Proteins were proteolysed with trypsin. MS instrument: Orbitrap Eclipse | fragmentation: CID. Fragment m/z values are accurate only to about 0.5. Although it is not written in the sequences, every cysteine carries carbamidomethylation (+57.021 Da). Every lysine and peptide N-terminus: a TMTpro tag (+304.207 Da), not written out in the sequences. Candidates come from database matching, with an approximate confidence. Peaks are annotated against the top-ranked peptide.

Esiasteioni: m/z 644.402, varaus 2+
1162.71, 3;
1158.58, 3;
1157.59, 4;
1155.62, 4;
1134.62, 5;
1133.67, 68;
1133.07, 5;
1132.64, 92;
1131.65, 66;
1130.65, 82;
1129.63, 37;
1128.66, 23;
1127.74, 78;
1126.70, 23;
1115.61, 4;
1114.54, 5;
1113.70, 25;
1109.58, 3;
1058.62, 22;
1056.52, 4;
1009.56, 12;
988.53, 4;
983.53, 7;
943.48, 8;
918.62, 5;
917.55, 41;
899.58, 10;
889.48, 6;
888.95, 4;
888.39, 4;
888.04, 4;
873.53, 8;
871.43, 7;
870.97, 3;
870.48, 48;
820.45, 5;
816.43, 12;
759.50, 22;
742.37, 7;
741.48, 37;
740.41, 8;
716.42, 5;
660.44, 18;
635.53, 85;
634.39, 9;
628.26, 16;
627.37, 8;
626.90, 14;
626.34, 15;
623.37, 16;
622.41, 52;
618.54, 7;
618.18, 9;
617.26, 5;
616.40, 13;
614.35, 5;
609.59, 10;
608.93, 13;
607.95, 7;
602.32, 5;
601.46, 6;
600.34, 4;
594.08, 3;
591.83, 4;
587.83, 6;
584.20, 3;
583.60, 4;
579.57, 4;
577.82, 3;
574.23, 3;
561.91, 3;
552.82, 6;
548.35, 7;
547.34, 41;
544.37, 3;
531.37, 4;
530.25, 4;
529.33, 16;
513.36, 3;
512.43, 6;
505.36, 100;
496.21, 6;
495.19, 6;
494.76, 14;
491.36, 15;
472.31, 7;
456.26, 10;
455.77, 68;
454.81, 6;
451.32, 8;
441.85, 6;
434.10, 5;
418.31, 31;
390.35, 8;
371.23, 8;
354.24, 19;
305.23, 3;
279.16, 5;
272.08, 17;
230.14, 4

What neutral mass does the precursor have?
The calculation (m/z − 1.00728) × 2 returns 1286.789 Da.

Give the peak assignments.
354.24 is y3-NH3 | 371.23 is y3 | 390.35 is a1 | 418.31 is b1 | 472.31 is y4 | 529.33 is y5 or b2-H2O | 547.34 is b2 | 548.35 is b2 M+1 | 628.26 is y6 | 635.53 is precursor-H2O++ | 660.44 is b3 | 741.48 is y7 | 742.37 is y7 M+1 | 759.50 is b4 | 816.43 is b5 | 870.48 is y8 | 899.58 is b6-H2O | 917.55 is b6 | 918.62 is b6 M+1 | 1113.70 is b8 | 1114.54 is b8 M+1

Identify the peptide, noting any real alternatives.
LEIVGTPVR - secure, 99%

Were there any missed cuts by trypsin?
The peptide contains none.

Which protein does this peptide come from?
L-fuco-beta-pyranose dehydrogenase (KY5_4577c, A0A291QDR6), residues 169 to 177; the same sequence is also encoded elsewhere (other genes: 1).

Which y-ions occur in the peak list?
y3, y4, y6, y7 and y8.